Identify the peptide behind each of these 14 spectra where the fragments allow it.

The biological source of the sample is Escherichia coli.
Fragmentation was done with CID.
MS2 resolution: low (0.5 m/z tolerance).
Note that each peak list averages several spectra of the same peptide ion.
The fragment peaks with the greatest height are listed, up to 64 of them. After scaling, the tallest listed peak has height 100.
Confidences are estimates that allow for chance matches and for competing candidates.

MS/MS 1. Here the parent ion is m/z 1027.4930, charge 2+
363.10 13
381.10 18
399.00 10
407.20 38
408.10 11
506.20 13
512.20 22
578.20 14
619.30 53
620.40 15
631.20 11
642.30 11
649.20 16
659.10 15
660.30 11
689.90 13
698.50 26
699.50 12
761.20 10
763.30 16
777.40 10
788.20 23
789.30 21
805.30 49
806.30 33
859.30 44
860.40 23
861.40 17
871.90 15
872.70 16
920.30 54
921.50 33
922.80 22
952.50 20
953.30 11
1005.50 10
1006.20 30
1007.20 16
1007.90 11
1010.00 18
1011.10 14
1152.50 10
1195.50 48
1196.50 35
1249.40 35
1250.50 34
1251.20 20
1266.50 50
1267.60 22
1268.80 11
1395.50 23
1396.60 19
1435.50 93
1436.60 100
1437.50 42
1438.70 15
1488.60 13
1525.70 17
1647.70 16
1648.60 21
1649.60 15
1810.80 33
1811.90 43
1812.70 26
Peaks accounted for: 407.20 -> y3, 506.20 -> y4, 619.30 -> y5, 805.30 -> y7, 920.30 -> y8, 1195.50 -> y10, 1266.50 -> y11, 1395.50 -> y12, 698.50 -> y12^2, 763.30 -> y13^2, 871.90 -> y15^2, 922.80 -> y16^2, 399.00 -> b4, 659.10 -> b6, 788.20 -> b7, 859.30 -> b8, 1006.20 -> b9, 1249.40 -> b11, 1435.50 -> b13, 1647.70 -> b15, 1810.80 -> b16, 381.10 -> b4-H2O, 512.20 -> b5-H2O, 631.20 -> a6, 408.10 -> y3 isotope, 620.40 -> y5 isotope, 806.30 -> y7 isotope, 860.40 -> b8 isotope, 1007.20 -> b9 isotope, 1196.50 -> y10 isotope, 1250.50 -> b11 isotope, 1267.60 -> y11 isotope, 1396.60 -> y12 isotope, 1436.60 -> b13 isotope, 1811.90 -> b16 isotope
First choice: Q[Gln->pyro-Glu]VTSMEEAFKDADIVYPK [99%]
Organism: Escherichia coli

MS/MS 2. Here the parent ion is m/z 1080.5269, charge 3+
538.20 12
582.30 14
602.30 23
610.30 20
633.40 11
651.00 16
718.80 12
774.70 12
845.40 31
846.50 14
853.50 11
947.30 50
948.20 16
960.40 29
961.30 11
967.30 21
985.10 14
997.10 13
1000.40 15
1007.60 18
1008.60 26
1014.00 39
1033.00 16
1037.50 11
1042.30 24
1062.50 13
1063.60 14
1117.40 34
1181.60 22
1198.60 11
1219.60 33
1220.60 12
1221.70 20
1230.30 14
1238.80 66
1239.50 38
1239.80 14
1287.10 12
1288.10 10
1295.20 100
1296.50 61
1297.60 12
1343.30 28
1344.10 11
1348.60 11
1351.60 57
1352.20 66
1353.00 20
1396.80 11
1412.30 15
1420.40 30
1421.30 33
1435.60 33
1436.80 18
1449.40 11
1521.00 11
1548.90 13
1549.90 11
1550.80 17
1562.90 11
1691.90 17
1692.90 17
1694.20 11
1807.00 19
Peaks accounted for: 602.30 -> y5, 845.40 -> y7, 960.40 -> y8, 1219.60 -> y11, 610.30 -> y11^2, 1348.60 -> y12, 1435.60 -> y13, 774.70 -> y14^2, 1117.40 -> y20^2, 1181.60 -> y21^2, 1238.80 -> y22^2, 1295.20 -> y23^2, 1351.60 -> y24^2, 1420.40 -> y25^2, 947.30 -> y25^3, 985.10 -> y26^3, 1014.00 -> y27^3, 1007.60 -> b9, 1562.90 -> b14, 1691.90 -> b15, 1008.60 -> y18-H2O^2, 633.40 -> b6-H2O, 538.20 -> b5 or y9^2, 961.30 -> y8 isotope, 1220.60 -> y11 isotope, 1692.90 -> b15 isotope
First choice: SLSLHLLNEAQNELELSEGSDDNEGIKER [99%]
Organism: Escherichia coli

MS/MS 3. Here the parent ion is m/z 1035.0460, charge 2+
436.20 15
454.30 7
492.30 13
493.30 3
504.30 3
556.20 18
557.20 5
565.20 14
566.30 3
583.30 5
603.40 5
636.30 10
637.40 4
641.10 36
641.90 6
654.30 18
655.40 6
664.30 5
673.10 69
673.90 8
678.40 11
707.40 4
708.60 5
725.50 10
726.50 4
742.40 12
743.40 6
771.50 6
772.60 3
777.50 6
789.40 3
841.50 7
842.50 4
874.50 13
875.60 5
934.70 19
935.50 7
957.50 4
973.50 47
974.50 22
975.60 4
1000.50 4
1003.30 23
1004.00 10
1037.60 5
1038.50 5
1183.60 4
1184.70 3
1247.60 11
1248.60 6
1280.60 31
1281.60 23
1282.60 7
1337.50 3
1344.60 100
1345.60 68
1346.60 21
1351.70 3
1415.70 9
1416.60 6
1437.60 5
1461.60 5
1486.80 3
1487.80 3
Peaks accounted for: 556.20 -> y4, 742.40 -> y6, 841.50 -> y7, 1037.60 -> y9, 1247.60 -> y11, 1344.60 -> y12, 673.10 -> y12^2, 1415.70 -> y13, 1486.80 -> y14, 454.30 -> b4, 583.30 -> b5, 654.30 -> b6, 874.50 -> b17^2, 436.20 -> b4-H2O, 565.20 -> b5-H2O, 636.30 -> b6-H2O, 707.40 -> b7-H2O, 557.20 -> y4 isotope, 637.40 -> b6-H2O isotope, 743.40 -> y6 isotope, 842.50 -> y7 isotope, 1248.60 -> y11 isotope, 1345.60 -> y12 isotope, 1416.60 -> y13 isotope, 1487.80 -> y14 isotope
First choice: Q[Gln->pyro-Glu]QLTEAAPPLPVVSVPHM[Oxidation]R [99%]
Organism: Escherichia coli

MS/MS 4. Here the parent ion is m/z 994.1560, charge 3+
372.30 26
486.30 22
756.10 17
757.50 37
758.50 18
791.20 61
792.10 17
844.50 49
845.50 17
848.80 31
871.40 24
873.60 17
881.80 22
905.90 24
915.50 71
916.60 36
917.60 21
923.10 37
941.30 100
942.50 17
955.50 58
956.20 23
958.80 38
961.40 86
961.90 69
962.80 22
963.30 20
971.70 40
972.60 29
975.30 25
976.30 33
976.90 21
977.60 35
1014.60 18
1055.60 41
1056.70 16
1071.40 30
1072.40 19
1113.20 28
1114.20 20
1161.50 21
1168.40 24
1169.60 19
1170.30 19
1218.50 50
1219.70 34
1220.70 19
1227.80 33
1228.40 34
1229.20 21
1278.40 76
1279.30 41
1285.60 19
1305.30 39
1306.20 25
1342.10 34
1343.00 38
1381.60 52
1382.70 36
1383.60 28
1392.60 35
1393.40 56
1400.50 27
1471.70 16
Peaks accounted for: 372.30 -> y3, 486.30 -> y4, 757.50 -> y7, 844.50 -> y8, 915.50 -> y9, 1014.60 -> y10, 1161.50 -> y11, 1218.50 -> y12, 1381.60 -> y13, 791.20 -> y15^2, 848.80 -> y16^2, 905.90 -> y17^2, 955.50 -> y18^2, 1055.60 -> y20^2, 1113.20 -> y21^2, 1227.80 -> y23^2, 1278.40 -> y24^2, 1342.10 -> y26^2, 1392.60 -> y27^2, 961.40 -> y28^3, 871.40 -> b9, 1071.40 -> b11, 1285.60 -> b13, 1400.50 -> b14, 1471.70 -> b15, 881.80 -> b17^2, 1305.30 -> b26^2, 758.50 -> y7 isotope, 845.50 -> y8 isotope, 916.60 -> y9 isotope, 1072.40 -> b11 isotope, 1219.70 -> y12 isotope, 1382.70 -> y13 isotope
First choice: VPTGATTQDAEVDDAKYGFVASGTLNPQK [99%]
Organism: Escherichia coli

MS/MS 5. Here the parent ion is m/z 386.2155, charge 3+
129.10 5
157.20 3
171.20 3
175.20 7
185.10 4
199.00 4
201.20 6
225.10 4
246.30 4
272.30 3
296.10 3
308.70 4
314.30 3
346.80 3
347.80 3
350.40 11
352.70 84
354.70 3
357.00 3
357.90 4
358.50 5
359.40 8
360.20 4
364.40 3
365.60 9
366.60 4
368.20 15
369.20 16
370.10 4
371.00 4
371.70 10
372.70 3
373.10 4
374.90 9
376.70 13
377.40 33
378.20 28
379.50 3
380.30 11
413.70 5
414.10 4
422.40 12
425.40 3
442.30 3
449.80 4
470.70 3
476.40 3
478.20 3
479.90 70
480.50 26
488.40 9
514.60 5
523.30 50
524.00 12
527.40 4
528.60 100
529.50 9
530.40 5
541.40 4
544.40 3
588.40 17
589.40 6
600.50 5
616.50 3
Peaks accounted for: 175.20 -> y1, 246.30 -> y2, 359.40 -> y3, 488.40 -> y4, 616.50 -> y5, 422.40 -> y7^2, 479.90 -> y8^2, 528.60 -> y9^2, 352.70 -> y9^3, 314.30 -> b3, 442.30 -> b4, 541.40 -> b5, 523.30 -> b5-H2O, 380.30 -> p-H2O^3
First choice: TPDQVKEIAR [99%]
Organism: Escherichia coli

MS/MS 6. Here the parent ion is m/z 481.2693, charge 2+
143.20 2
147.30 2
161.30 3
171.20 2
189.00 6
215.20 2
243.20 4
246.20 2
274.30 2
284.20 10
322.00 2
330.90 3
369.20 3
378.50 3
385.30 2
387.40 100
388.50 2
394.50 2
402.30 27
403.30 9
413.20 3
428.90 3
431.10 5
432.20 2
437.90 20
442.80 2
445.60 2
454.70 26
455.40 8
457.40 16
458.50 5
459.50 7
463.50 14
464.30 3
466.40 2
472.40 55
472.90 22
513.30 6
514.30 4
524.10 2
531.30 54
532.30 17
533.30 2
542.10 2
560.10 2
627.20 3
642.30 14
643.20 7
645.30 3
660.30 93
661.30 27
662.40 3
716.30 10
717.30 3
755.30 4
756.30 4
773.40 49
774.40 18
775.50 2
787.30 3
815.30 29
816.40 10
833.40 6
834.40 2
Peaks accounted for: 246.20 -> y2, 402.30 -> y3, 531.30 -> y4, 660.30 -> y5, 773.40 -> y6, 387.40 -> y6^2, 437.90 -> y7^2, 189.00 -> b2, 431.10 -> b4, 716.30 -> b6, 815.30 -> b7, 385.30 -> y3-NH3, 513.30 -> y4-H2O, 642.30 -> y5-H2O, 755.30 -> y6-H2O, 284.20 -> b3-H2O, 413.20 -> b4-H2O, 542.10 -> b5-H2O, 472.40 -> p-H2O^2, 403.30 -> y3 isotope, 432.20 -> b4 isotope, 532.30 -> y4 isotope, 661.30 -> y5 isotope, 717.30 -> b6 isotope, 774.40 -> y6 isotope, 816.40 -> b7 isotope
First choice: STIEERVK [99%]
Organism: Escherichia coli

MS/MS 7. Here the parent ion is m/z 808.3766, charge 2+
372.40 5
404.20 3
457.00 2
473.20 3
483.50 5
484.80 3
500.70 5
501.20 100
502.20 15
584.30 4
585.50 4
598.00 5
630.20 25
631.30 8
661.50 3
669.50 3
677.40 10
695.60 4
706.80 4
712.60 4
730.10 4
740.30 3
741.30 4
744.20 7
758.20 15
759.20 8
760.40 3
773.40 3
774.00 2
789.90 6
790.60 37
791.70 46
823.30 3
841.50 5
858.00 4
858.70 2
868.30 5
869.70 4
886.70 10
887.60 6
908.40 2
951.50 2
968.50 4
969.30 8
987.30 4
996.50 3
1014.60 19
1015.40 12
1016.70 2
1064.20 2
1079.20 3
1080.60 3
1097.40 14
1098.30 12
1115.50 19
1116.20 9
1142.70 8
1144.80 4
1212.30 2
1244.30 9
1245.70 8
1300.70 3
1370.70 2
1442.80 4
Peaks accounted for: 404.20 -> y4, 501.20 -> y5, 630.20 -> y6, 758.20 -> y7, 1014.60 -> y9, 1244.30 -> y11, 473.20 -> b4, 730.10 -> b6, 1115.50 -> b9, 1370.70 -> b12, 740.30 -> y7-H2O, 741.30 -> y7-NH3, 868.30 -> y8-H2O, 996.50 -> y9-H2O, 584.30 -> b5-H2O, 968.50 -> b8-H2O, 969.30 -> b8-NH3, 1097.40 -> b9-H2O, 502.20 -> y5 isotope, 631.30 -> y6 isotope, 759.20 -> y7 isotope, 1015.40 -> y9 isotope, 1098.30 -> b9-H2O isotope
First choice: WGQTEQQQEPSAAR [99%]
Organism: Escherichia coli

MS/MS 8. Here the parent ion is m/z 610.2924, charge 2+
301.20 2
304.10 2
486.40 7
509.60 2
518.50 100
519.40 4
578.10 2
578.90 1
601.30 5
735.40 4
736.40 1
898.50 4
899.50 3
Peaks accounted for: 735.40 -> y6, 898.50 -> y7, 518.50 -> y8^2, 304.10 -> b3-H2O, 601.30 -> p-H2O^2, 736.40 -> y6 isotope, 899.50 -> y7 isotope
First choice: SPHYIVM[Oxidation]NDK [90%]
Organism: Escherichia coli

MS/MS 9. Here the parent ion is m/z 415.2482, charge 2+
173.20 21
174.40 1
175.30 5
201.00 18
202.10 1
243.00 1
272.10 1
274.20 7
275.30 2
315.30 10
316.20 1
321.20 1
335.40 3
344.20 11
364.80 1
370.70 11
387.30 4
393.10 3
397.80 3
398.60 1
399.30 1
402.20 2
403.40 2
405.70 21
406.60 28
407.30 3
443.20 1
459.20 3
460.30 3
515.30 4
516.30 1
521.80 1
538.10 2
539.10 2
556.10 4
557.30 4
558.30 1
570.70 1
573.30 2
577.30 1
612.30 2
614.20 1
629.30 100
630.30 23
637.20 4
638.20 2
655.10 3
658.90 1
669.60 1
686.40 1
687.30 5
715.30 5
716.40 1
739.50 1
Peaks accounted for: 175.30 -> y1, 274.20 -> y2, 387.30 -> y3, 515.30 -> y4, 629.30 -> y5, 201.00 -> b2, 556.10 -> b5, 637.20 -> b6-H2O, 173.20 -> a2, 315.30 -> b3 or y5^2, 516.30 -> y4 isotope, 630.30 -> y5 isotope, 638.20 -> b6-H2O isotope
First choice: TVNQLVR [99%]
Organism: Escherichia coli

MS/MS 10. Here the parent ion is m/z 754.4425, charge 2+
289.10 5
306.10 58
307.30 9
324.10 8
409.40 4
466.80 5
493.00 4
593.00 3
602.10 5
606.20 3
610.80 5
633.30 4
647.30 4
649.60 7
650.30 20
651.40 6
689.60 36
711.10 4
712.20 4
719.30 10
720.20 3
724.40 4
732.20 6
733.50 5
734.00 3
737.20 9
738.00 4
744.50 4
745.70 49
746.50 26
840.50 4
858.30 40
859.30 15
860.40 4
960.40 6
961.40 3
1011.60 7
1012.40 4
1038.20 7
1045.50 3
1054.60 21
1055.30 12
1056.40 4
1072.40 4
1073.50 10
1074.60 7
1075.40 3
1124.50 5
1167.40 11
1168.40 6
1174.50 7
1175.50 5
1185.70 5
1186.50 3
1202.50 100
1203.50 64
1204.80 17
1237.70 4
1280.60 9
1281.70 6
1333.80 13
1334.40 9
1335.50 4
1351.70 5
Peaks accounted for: 306.10 -> y2, 647.30 -> y5, 858.30 -> y7, 324.10 -> b3, 650.30 -> b6, 960.40 -> b9, 1073.50 -> b10, 1202.50 -> b11, 1333.80 -> b12, 289.10 -> y2-NH3, 1167.40 -> y10-NH3, 1280.60 -> y11-NH3, 633.30 -> b6-NH3, 1185.70 -> b11-NH3, 719.30 -> a7, 745.70 -> p-H2O^2, 651.40 -> b6 isotope, 859.30 -> y7 isotope, 961.40 -> b9 isotope, 1074.60 -> b10 isotope, 1168.40 -> y10-NH3 isotope, 1186.50 -> b11-NH3 isotope, 1203.50 -> b11 isotope, 1281.70 -> y11-NH3 isotope
First choice: PILIGRPNVIEMR [99%]
Organism: Escherichia coli

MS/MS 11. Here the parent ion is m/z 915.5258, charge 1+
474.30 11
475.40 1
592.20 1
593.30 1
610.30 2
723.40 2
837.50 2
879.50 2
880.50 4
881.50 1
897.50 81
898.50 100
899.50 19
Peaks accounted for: 474.30 -> y4, 723.40 -> b7-H2O, 897.50 -> p-H2O, 898.50 -> p-NH3, 475.40 -> y4 isotope
First choice: QAIESVIR [60%]

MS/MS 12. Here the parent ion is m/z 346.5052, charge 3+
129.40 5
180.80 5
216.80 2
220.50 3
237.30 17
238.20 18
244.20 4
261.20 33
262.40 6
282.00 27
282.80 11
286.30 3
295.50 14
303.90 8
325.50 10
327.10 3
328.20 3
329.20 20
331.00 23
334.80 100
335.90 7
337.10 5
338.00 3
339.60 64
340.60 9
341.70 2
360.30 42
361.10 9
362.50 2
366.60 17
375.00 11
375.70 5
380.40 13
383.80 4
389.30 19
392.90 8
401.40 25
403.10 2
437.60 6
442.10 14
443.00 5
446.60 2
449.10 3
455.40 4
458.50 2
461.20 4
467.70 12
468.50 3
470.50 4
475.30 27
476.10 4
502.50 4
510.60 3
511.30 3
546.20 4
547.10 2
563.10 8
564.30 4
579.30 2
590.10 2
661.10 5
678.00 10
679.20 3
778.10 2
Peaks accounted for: 261.20 -> y2, 360.30 -> y3, 475.30 -> y4, 238.20 -> y4^2, 295.50 -> y5^2, 401.40 -> y7^2, 237.30 -> b2, 563.10 -> b5, 282.00 -> b5^2, 339.60 -> b6^2, 389.30 -> b7^2, 244.20 -> y2-NH3, 380.40 -> b7-H2O^2, 361.10 -> y3 isotope, 476.10 -> y4 isotope
First choice: VHPNDDVNK [99%]
Organism: Escherichia coli

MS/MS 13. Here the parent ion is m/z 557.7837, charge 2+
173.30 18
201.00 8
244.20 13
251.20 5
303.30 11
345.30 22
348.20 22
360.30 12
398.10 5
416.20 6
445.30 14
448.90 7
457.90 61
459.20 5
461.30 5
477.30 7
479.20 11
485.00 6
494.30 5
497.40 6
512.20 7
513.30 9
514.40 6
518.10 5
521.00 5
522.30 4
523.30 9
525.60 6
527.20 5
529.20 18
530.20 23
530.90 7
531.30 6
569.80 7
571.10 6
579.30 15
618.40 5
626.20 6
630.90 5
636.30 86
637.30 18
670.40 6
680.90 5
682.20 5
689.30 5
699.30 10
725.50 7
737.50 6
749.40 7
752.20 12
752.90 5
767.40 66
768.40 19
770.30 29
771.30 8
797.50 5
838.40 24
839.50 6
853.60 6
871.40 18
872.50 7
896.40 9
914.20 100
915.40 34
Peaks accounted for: 244.20 -> y2, 345.30 -> y3, 416.20 -> y4, 579.30 -> y5, 636.30 -> y6, 767.40 -> y7, 457.90 -> y8^2, 201.00 -> b2, 348.20 -> b3, 479.20 -> b4, 699.30 -> b6, 770.30 -> b7, 871.40 -> b8, 618.40 -> y6-H2O, 749.40 -> y7-H2O, 896.40 -> y8-H2O, 461.30 -> b4-H2O, 637.30 -> y6 isotope, 768.40 -> y7 isotope, 771.30 -> b7 isotope, 872.50 -> b8 isotope
First choice: SLFMGYATPK [99%]
Organism: Escherichia coli

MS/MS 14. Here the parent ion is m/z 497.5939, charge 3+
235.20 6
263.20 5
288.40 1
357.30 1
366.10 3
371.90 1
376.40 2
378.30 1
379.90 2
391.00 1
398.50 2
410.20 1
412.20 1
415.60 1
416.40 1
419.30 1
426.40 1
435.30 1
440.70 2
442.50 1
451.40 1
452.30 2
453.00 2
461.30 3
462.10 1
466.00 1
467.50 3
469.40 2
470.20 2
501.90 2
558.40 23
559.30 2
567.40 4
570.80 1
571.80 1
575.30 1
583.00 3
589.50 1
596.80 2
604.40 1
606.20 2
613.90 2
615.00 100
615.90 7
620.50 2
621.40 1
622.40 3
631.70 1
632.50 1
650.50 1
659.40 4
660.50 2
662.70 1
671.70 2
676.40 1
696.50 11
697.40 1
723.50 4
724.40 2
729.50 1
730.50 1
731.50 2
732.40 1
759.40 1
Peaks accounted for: 659.40 -> y5, 379.90 -> y6^2, 501.90 -> y8^2, 558.40 -> y9^2, 615.00 -> y10^2, 696.50 -> y11^2, 263.20 -> b2, 376.40 -> b3, 235.20 -> a2, 660.50 -> y5 isotope
First choice: VYLIDEVHM[Oxidation]LSR [99%]
Organism: Escherichia coli